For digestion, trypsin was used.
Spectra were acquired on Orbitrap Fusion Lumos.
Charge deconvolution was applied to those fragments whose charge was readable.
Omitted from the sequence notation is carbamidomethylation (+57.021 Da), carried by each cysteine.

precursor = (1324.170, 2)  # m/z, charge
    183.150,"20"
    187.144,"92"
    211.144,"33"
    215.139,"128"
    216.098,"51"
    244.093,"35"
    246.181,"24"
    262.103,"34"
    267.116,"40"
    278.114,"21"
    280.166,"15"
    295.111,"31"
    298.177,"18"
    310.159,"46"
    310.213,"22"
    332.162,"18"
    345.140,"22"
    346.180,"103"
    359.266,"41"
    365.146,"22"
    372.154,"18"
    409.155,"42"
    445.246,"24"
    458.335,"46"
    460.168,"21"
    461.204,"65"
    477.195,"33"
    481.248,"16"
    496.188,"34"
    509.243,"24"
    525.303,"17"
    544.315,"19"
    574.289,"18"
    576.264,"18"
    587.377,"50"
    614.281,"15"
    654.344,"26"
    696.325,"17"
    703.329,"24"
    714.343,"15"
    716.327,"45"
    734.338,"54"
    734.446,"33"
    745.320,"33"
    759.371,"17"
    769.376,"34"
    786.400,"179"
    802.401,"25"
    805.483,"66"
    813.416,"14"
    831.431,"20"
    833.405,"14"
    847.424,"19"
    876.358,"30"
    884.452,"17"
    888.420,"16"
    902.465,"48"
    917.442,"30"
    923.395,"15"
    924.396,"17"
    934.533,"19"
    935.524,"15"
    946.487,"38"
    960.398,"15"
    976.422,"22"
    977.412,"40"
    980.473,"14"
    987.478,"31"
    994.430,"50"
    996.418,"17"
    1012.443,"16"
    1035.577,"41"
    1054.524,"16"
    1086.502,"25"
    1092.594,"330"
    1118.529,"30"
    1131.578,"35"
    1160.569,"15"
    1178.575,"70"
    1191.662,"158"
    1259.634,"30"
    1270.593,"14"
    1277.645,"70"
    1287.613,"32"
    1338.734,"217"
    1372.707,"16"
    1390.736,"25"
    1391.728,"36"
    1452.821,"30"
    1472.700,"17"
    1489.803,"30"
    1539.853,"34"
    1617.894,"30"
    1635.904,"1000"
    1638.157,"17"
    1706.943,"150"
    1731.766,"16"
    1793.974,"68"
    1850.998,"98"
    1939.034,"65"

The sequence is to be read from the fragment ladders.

The uncharged mass of the precursor at m/z 1324.170 (2+) is 2646.325 Da.

Series: y; read from: C-terminus; start: water plus a proton (19.018):
y2 246.181: +227.163 = a gap that may be K + V (this step gives no order)
y3 359.266: +113.085 = L/I
y4 458.335: +99.069 = V
y5 587.377: +129.042 = E
y6 734.446: +147.069 = F
y7 805.483: +71.037 = A
y8 934.533: +129.050 = E
y9 1035.577: +101.044 = T
y10 1092.594: +57.017 = G
y11 1191.662: +99.068 = V
y12 1338.734: +147.072 = F
y? 1635.904: +297.170 = residues left unassigned
y? 1706.943: +71.039 = A
y? 1793.974: +87.031 = S
y? 1850.998: +57.024 = G
Mass difference, last y ion to MH+: 796.33 = residues left unassigned

Here is the b series, read from the N-terminus and starting from a proton (1.007):
b2 215.139: +214.132 = a gap that may be L/I + T (this step gives no order)
b3 346.180: +131.041 = M
b4 509.243: +163.063 = Y
b? 1012.443: +503.200 = residues left unassigned

Across the two ladders, b 509.243 to the complement of y 1850.998: 288.10 = a gap that may be C(+57.02) + Q (this step gives no order)

So far the sequence reads {214.132}MY{288.10}GSA{297.170}FVGTEAFEVL{227.163}, with masses in place of the unread parts. Each L may be isoleucine.

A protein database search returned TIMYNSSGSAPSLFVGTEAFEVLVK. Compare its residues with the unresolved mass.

TI accounts for the 214.132 gap (calc. 214.132).
NSS accounts for the 288.10 gap (calc. 288.107).
PSL accounts for the 297.170 gap (calc. 297.169).
VK accounts for the 227.163 gap (calc. 227.163).
Whole peptide: calculated 2646.325 Da, measured 2646.325.

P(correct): 99%
Identified fragments:
| m/z | ion |
|---|---|
| 187.144 | a_2 |
| 215.139 | b_2 |
| 216.098 | int GSA |
| 246.181 | y_2 |
| 267.116 | int MY-28 |
| 278.114 | int YN |
| 280.166 | int PSL-18 |
| 295.111 | int MY |
| 298.177 | int PSL |
| 346.180 | b_3 |
| 359.266 | y_3 |
| 365.146 | int YNS |
| 409.155 | int MYN |
| 445.246 | int PSLF |
| 458.335 | y_4 |
| 477.195 | int EAFE |
| 481.248 | a_4 |
| 496.188 | int MYNS |
| 509.243 | b_4 |
| 544.315 | int PSLFV |
| 587.377 | y_5 |
| 734.446 | y_6 |
| 805.483 | y_7 |
| 923.395 | b_9-18 |
| 924.396 | b_9-18 13C |
| 934.533 | y_8 |
| 994.430 | b_10-18 |
| 1012.443 | b_10 |
| 1035.577 | y_9 |
| 1092.594 | y_10 |
| 1191.662 | y_11 |
| 1338.734 | y_12 |
| 1617.894 | y_15-18 |
| 1635.904 | y_15 |
| 1706.943 | y_16 |
| 1793.974 | y_17 |
| 1850.998 | y_18 |